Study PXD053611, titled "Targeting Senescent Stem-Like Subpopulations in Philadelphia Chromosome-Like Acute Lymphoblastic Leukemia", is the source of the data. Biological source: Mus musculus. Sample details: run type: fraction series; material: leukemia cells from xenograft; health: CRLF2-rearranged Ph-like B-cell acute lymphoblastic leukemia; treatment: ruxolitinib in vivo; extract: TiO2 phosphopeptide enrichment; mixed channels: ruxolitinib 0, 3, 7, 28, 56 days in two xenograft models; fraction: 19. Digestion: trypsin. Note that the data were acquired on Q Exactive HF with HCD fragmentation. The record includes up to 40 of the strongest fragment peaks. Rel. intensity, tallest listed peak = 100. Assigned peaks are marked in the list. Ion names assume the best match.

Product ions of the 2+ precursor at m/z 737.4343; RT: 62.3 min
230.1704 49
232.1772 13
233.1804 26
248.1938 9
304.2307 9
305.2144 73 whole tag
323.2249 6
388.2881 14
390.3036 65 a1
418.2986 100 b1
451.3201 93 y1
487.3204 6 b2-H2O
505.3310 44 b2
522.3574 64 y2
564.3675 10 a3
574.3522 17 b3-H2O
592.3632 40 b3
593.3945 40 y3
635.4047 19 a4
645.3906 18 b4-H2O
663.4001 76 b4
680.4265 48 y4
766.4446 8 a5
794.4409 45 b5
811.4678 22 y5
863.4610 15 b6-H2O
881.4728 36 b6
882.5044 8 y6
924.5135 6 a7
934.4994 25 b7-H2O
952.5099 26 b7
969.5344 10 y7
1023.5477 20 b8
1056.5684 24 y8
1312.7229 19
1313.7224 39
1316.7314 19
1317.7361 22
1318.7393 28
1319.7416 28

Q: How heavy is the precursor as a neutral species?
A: Subtract 1.00728 from the m/z and multiply the result by 2: 1472.854 Da.

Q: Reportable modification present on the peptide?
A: Yes, the peptide is modified: a TMTpro tag on the N-terminus and a TMTpro tag on K9.

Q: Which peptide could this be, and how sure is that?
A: [+304.2071]-LSSAMSAAK[+304.2071] (99%)

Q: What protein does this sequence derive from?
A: Malate dehydrogenase, cytoplasmic (Mdh1, P14152), residues 240 to 248.